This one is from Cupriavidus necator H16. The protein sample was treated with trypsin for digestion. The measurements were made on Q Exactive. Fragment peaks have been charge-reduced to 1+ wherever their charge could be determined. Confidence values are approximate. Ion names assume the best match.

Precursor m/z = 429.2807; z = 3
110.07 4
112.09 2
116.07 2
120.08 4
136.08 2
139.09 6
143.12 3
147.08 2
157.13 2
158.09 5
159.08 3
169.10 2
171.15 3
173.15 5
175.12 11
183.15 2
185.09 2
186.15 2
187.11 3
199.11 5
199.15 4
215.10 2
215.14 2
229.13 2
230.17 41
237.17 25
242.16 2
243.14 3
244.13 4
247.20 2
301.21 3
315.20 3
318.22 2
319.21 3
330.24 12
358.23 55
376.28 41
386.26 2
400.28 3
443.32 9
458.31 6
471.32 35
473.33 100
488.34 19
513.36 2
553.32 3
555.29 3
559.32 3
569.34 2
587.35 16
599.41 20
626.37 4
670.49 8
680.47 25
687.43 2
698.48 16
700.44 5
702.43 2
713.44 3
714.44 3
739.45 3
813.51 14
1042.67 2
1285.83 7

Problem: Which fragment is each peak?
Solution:
376.28 y1 +K(tmt)
473.33 y2 +P
237.17 y2^2
687.43 y4 +VD
599.41 b3 +QLK(tmt)
698.48 b4 +V
813.51 b5 +D
680.47 b4-H2O
670.49 a4
1285.83 prec
187.11 int VD-CO
215.10 int VD
230.17 whole tag

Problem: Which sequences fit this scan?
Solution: QLK(tmt)VDPK(tmt) [high]

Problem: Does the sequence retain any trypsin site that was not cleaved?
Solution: 1 in total, after K3.

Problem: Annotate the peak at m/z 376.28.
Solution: m/z 376.28, ion y1, the last residue (K), charge 1+.